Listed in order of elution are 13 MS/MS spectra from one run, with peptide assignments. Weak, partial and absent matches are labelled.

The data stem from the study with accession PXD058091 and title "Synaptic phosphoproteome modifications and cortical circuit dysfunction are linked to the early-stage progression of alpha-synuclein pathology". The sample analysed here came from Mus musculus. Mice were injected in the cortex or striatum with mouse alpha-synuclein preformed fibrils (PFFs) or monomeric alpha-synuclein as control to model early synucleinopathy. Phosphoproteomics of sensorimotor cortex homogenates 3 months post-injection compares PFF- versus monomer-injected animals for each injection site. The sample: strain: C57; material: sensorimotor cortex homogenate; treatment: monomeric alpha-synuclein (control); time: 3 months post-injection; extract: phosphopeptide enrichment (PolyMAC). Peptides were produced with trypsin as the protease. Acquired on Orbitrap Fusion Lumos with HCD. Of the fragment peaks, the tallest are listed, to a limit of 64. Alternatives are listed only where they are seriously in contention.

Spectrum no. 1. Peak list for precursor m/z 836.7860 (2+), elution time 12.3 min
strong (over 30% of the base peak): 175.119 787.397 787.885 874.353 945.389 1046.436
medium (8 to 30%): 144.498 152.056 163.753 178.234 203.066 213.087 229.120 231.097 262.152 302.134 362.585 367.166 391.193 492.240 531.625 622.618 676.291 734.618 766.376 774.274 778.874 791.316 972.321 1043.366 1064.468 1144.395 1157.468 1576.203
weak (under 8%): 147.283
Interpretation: SDVETAT[Phospho]DS[Phospho]DTESR
Posterior probability: 90%
Alternatives: none found
Residues whose order the peaks leave open: S1-D2, E4-D8, S9-D10
Marked peaks: 175.12 -> y1 | 203.07 -> b2 | 262.15 -> y2 | 302.13 -> b3 | 391.19 -> y3 | 492.24 -> y4 | 676.29 -> y6-H3PO4 | 774.27 -> y6 | 791.32 -> y7-H3PO4 | 972.32 -> y8-H3PO4 | 1043.37 -> y9-H3PO4

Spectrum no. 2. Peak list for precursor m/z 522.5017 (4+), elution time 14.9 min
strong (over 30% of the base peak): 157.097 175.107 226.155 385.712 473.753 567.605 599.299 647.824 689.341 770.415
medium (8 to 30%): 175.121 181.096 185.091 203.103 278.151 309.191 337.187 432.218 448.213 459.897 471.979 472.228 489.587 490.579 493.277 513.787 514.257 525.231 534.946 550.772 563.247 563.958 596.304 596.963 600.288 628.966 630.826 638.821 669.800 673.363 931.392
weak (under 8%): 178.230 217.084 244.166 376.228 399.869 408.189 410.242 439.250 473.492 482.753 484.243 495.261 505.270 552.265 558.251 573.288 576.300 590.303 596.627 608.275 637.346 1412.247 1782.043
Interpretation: TTPSPKT[Phospho]PPGSGEPPKSGER
Posterior probability: 98%
Alternatives: none found
Residues whose order the peaks leave open: K6-T7, G10-E13, G18-E19
Marked peaks: 175.11 -> a2 | 175.12 -> y1 | 181.10 -> y3^2+ | 185.09 -> b2-H2O | 203.10 -> b2 | 226.16 -> int(PK) | 337.19 -> y6^2+ | 385.71 -> y7^2+ | 399.87 -> y12^3+ | 410.24 -> int(PSPK) | 432.22 -> y13^3+ | 448.21 -> y4 | 471.98 -> y18^4+ | 472.23 -> y18^4+ isotope | 473.75 -> b10-H3PO4^2+ | 484.24 -> b5 | 525.23 -> int(PPGSGE) | 550.77 -> y11^2+ | 567.61 -> y16^3+ | 576.30 -> y5 | 596.30 -> int(PPKSGE) | 596.63 -> y17^3+ | 596.96 -> y17^3+ isotope | 599.30 -> y12^2+ | 628.97 -> y18^3+ | 638.82 -> y13-H2O^2+ | 647.82 -> y13^2+ | 673.36 -> y6 | 689.34 -> y14-H3PO4^2+ | 770.42 -> y7

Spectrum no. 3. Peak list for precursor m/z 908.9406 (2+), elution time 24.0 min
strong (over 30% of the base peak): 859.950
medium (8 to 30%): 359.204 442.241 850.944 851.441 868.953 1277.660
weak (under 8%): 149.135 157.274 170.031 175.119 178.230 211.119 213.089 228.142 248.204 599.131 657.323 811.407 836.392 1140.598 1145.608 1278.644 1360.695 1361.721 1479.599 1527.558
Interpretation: ARVDHGAEIITQS[Phospho]PSR
Posterior probability: 75%
Alternatives: ARVDHGAEIIT[Phospho]QSPSR (confidence 15%)
Positional isomers that this scan does not fully resolve.
Marked peaks, assuming the first: 175.12 -> y1 | 211.12 -> b2-NH3 | 228.14 -> b2 | 359.20 -> y3 | 442.24 -> b4 | 657.32 -> y6-H3PO4 | 836.39 -> b8 | 859.95 -> prec-H3PO4^2+ | 1140.60 -> y11-H3PO4 | 1145.61 -> b11-H2O | 1277.66 -> y12-H3PO4 | 1360.70 -> b13-H3PO4

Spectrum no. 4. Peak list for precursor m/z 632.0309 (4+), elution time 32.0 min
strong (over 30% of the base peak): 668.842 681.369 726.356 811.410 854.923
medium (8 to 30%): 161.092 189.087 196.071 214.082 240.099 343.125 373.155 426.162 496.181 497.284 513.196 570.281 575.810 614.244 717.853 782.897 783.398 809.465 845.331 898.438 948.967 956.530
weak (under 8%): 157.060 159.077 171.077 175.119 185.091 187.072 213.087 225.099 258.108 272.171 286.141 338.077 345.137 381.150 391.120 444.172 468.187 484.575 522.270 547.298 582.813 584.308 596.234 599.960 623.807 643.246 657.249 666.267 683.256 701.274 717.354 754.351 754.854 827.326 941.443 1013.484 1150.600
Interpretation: STS[Phospho]SGETSSGLDADGHFKPSPQPR
Posterior probability: 70%
Alternatives: STSS[Phospho]GETSSGLDADGHFKPSPQPR (confidence 25%)
Positional isomers that this scan does not fully resolve.
Marked peaks, assuming the first: 159.08 -> int(GE-CO) | 161.09 -> a2 | 171.08 -> b2-H2O | 175.12 -> y1 | 185.09 -> int(PS) | 187.07 -> int(GE) | 189.09 -> b2 | 258.11 -> b3-H3PO4 | 272.17 -> y2 | 286.14 -> int(GLD) | 338.08 -> b3-H2O | 345.14 -> b4-H3PO4 | 381.15 -> int(ADGH) | 484.58 -> y13^3+ | 497.28 -> y4 | 522.27 -> y14^3+ | 547.30 -> y9^2+ | 570.28 -> y16^3+ | 575.81 -> y10^2+ | 584.31 -> y5 | 668.84 -> y12^2+ | 681.37 -> y6 | 717.35 -> y13-H2O^2+ | 717.85 -> y13-H2O^2+ isotope | 726.36 -> y13^2+ | 782.90 -> y14^2+ | 783.40 -> y14^2+ isotope | 809.47 -> y7 | 811.41 -> y15^2+ | 854.92 -> y16^2+ | 898.44 -> y17^2+ | 948.97 -> y18^2+ | 956.53 -> y8 | 1013.48 -> y19^2+ | 1150.60 -> y10

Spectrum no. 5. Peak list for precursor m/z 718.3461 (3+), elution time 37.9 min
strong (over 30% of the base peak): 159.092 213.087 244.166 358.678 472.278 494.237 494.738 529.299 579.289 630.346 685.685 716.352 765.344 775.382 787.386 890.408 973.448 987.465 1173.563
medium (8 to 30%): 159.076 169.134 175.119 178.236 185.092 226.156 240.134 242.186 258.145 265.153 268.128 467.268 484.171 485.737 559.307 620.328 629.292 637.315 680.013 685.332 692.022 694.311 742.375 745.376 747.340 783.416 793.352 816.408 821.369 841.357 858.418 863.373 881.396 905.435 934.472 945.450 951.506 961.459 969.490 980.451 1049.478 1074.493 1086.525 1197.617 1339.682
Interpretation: RIS[Phospho]QTSQVSIDAAHGYSPR
Posterior probability: 75%
Alternatives: RISQT[Phospho]SQVSIDAAHGYSPR (confidence 20%)
Positional isomers that this scan does not fully resolve.
Marked peaks, assuming the first: 175.12 -> y1 | 358.68 -> y6^2+ | 467.27 -> b4-H3PO4 | 579.29 -> y5 | 685.69 -> prec-H3PO4^3+ | 716.35 -> y6 | 783.42 -> b7-H3PO4 | 787.39 -> y7 | 858.42 -> y8 | 863.37 -> b7-H2O | 881.40 -> b7 | 973.45 -> y9 | 980.45 -> b8 | 1049.48 -> b9-H2O | 1086.53 -> y10 | 1173.56 -> y11 | 1197.62 -> b11-H3PO4 | 1339.68 -> b13-H3PO4

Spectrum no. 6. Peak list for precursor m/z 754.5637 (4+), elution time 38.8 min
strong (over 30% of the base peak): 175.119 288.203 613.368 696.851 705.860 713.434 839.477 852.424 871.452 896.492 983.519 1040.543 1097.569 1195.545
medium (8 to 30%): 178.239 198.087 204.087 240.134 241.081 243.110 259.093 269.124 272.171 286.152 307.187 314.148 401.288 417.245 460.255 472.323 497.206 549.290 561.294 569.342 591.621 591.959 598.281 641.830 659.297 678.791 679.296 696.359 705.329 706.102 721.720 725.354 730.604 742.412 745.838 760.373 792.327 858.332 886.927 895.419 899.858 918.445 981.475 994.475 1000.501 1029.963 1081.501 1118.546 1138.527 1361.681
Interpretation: SDRYHHVNS[Phospho]YDEDDTTEEEPVEIR
Posterior probability: 80%
Alternatives: none found
Marked peaks: 175.12 -> y1 | 288.20 -> y2 | 307.19 -> y5^2+ | 417.25 -> y3 | 613.37 -> y5 | 659.30 -> b5 | 678.79 -> b11-H3PO4^2+ | 679.30 -> b11-H3PO4^2+ isotope | 742.41 -> y6 | 858.33 -> b14-H3PO4^2+ | 871.45 -> y7 | 895.42 -> b7 | 1000.50 -> y8

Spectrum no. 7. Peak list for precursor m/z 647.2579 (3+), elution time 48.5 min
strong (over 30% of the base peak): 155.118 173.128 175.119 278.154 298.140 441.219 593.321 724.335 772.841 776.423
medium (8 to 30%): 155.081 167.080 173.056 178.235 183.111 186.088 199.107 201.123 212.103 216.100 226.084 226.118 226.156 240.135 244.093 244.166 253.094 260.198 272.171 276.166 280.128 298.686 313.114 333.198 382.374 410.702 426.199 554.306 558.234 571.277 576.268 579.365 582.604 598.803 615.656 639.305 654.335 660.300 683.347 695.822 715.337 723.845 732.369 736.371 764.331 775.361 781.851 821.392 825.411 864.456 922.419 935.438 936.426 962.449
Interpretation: S[Phospho]LDGAS[Phospho]VSENHEIYMK
Posterior probability: 50%
Alternatives: S[Phospho]LDGASVS[Phospho]ENHEIYMK (confidence 45%)
Positional isomers that this scan does not fully resolve.
Marked peaks, assuming the first: 183.11 -> b2-H3PO4 | 253.09 -> a2 | 278.15 -> y2 | 298.14 -> b3-H3PO4 | 410.70 -> y6^2+ | 426.20 -> b5-H3PO4 | 441.22 -> y3 | 554.31 -> y4 | 683.35 -> y5 | 723.85 -> y13-H3PO4^2+ | 764.33 -> y13-NH3^2+ | 772.84 -> y13^2+

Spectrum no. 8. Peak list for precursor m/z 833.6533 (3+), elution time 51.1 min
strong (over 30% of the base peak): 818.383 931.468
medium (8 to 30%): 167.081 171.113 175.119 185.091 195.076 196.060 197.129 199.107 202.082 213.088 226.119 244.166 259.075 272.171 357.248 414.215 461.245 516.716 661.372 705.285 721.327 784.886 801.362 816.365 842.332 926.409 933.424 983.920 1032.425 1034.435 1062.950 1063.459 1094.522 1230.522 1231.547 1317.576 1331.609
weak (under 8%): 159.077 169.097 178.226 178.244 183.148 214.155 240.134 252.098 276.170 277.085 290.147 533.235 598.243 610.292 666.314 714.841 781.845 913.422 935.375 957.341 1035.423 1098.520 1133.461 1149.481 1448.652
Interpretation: EM[Oxidation]GTDGYS[Phospho]DSEHYLPMEGQTR
Posterior probability: 90%
Alternatives: EM[Oxidation]GTDGYSDS[Phospho]EHYLPMEGQTR (confidence 10%)
Positional isomers that this scan does not fully resolve.
Residues whose order the peaks leave open: E1-M2, G3-S8, D9-H12, M16-E17, G18-Q19
Marked peaks, assuming the first: 175.12 -> y1 | 213.09 -> b2-CH4SO | 259.08 -> b2-H2O | 276.17 -> y2 | 277.09 -> b2 | 414.22 -> int(HYL) | 461.25 -> y4 | 721.33 -> y6 | 781.85 -> y13^2+ | 801.36 -> y7-NH3 | 816.37 -> y14-H3PO4^2+ | 818.38 -> y7 | 926.41 -> y16-H3PO4^2+ | 931.47 -> y8 | 983.92 -> y17-H3PO4^2+ | 1034.44 -> y18-H3PO4^2+ | 1062.95 -> y19-H3PO4^2+ | 1063.46 -> y19-H3PO4^2+ isotope | 1094.52 -> y9

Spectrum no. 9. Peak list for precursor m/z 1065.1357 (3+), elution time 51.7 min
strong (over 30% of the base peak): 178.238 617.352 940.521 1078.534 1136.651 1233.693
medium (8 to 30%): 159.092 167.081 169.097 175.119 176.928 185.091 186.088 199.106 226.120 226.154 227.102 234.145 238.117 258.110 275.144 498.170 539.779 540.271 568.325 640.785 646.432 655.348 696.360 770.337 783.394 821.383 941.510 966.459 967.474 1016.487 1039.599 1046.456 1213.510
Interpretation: AEPAS[Phospho]PDS[Phospho]PKGSSETETEPPVTLASGPAPAR
Posterior probability: 25%
Alternatives: AEPAS[Phospho]PDSPKGSS[Phospho]ETETEPPVTLASGPAPAR (confidence 5%); AEPAS[Phospho]PDSPKGS[Phospho]SETETEPPVTLASGPAPAR (confidence 5%)
Positional isomers that this scan does not fully resolve.
Marked peaks, assuming the first: 175.12 -> y1 | 226.12 -> int(GPA) | 568.33 -> y6 | 617.35 -> y13^2+ | 655.35 -> y7 | 940.52 -> y10 | 1039.60 -> y11 | 1136.65 -> y12 | 1233.69 -> y13

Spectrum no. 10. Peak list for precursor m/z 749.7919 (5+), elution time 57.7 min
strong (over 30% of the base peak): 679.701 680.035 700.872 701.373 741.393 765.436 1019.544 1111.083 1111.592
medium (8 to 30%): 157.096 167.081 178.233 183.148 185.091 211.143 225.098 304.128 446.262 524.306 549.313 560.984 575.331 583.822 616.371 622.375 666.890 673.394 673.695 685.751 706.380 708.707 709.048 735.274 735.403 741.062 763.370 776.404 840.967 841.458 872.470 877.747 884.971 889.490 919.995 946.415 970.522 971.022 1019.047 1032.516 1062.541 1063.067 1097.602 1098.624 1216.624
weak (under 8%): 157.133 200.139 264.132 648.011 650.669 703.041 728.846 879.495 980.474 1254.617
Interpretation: IAKTPS[Phospho]PPEEPSPLPSPTASPNHTLAPASPAPVRPR
Posterior probability: 55%
Alternatives: IAKT[Phospho]PSPPEEPSPLPSPTASPNHTLAPASPAPVRPR (confidence 30%)
Positional isomers that this scan does not fully resolve.
Marked peaks, assuming the first: 157.13 -> a2 | 524.31 -> y10^2+ | 560.98 -> y16^3+ | 616.37 -> y12^2+ | 666.89 -> y13^2+ | 679.70 -> y20^3+ | 680.04 -> y20^3+ isotope | 708.71 -> y21^3+ | 741.06 -> y22^3+ | 741.39 -> y22^3+ isotope | 840.97 -> y16^2+ | 872.47 -> y26^3+ | 920.00 -> y18^2+ | 970.52 -> y19^2+ | 971.02 -> y19^2+ isotope | 980.47 -> b19-H2O^2+ | 1019.05 -> y20^2+ | 1019.54 -> y20^2+ isotope | 1032.52 -> b10-H3PO4 | 1111.08 -> y22^2+ | 1111.59 -> y22^2+ isotope | 1216.62 -> b12-H3PO4

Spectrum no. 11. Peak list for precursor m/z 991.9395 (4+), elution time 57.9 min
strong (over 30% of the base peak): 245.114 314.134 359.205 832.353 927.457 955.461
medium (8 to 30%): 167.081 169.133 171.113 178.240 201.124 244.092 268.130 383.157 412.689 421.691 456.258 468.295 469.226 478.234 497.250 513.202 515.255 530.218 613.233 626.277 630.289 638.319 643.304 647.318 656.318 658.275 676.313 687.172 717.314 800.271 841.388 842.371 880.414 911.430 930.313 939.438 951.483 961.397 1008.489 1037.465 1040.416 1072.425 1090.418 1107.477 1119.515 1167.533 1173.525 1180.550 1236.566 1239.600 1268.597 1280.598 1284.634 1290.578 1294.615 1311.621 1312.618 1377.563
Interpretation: SRGEHSSTLPASTPSYTSGTSPTSLSSLEEDSDSS[Phospho]PSR
Posterior probability: 65%
Alternatives: SRGEHSSTLPASTPSYTSGTSPTSLSSLEEDSDS[Phospho]SPSR (confidence 25%)
Positional isomers that this scan does not fully resolve.
Marked peaks, assuming the first: 201.12 -> int(SL) | 359.21 -> y3 | 412.69 -> b8-H2O^2+ | 421.69 -> b8^2+ | 469.23 -> b9-H2O^2+ | 478.23 -> b9^2+ | 515.26 -> y5-H3PO4 | 613.23 -> y5 | 630.29 -> y6-H3PO4 | 647.32 -> b13-H2O^2+ | 656.32 -> b13^2+ | 717.31 -> y7-H3PO4 | 832.35 -> y8-H3PO4 | 842.37 -> b8 | 880.41 -> b17^2+ | 927.46 -> a9 | 930.31 -> y8 | 955.46 -> b9 | 961.40 -> y9-H3PO4 | 1037.47 -> b21-H2O^2+ | 1090.42 -> y10-H3PO4 | 1180.55 -> b24-NH3^2+ | 1236.57 -> b25-H2O^2+ | 1280.60 -> b26-NH3^2+ | 1294.62 -> b13-NH3 | 1311.62 -> b13 | 1312.62 -> b13 isotope | 1377.56 -> y13-H3PO4

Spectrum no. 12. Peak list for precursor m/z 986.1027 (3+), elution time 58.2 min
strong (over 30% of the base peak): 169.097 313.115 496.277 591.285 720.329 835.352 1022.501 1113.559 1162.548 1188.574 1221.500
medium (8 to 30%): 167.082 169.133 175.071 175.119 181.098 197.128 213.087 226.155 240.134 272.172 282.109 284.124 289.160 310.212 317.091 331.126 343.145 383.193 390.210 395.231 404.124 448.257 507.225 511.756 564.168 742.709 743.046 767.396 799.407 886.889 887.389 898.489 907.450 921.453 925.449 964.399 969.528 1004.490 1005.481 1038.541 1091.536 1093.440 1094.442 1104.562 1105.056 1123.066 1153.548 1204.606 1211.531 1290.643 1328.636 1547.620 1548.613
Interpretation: SSC[Carbamidomethyl]SLPPSLTTSTLAS[Phospho]PS[Phospho]PPSSGHSTPR
Posterior probability: 70%
Alternatives: SSC[Carbamidomethyl]SLPPSLTTS[Phospho]TLASPS[Phospho]PPSSGHSTPR (confidence 5%)
Positional isomers that this scan does not fully resolve.
Marked peaks, assuming the first: 175.07 -> b2 | 175.12 -> y1 | 272.17 -> y2 | 317.09 -> b3-H2O | 395.23 -> int(SLPP) | 404.12 -> b4-H2O | 496.28 -> int(PPSLT) | 511.76 -> y10^2+ | 907.45 -> y9-H2O | 925.45 -> y9 | 1004.49 -> y10-H2O | 1005.48 -> y10-NH3 | 1022.50 -> y10 | 1091.54 -> y11-H3PO4 | 1162.55 -> y23-H3PO4^2+ | 1188.57 -> y12-H3PO4 | 1211.53 -> y23^2+

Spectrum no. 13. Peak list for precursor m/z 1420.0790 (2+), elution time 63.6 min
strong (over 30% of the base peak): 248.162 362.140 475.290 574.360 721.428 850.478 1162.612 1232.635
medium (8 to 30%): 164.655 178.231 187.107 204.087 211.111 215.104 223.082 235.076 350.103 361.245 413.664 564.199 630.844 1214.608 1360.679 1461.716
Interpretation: DVM[Oxidation]SDETNNEETES[Phospho]PSQEFVNITK
Posterior probability: 90%
Alternatives: DVM[Oxidation]SDETNNEET[Phospho]ESPSQEFVNITK (confidence 5%)
Positional isomers that this scan does not fully resolve.
Residues whose order the peaks leave open: D1-V2, S4-D5, E6-S14, P15-Q17, T23-K24
Marked peaks, assuming the first: 187.11 -> a2 | 215.10 -> b2 | 235.08 -> int(M[Oxidation]S) | 248.16 -> y2 | 350.10 -> int(M[Oxidation]SD) | 361.25 -> y3 | 362.14 -> b3 | 475.29 -> y4 | 564.20 -> b5 | 574.36 -> y5 | 721.43 -> y6 | 850.48 -> y7 | 1162.61 -> y10 | 1360.68 -> y12-H3PO4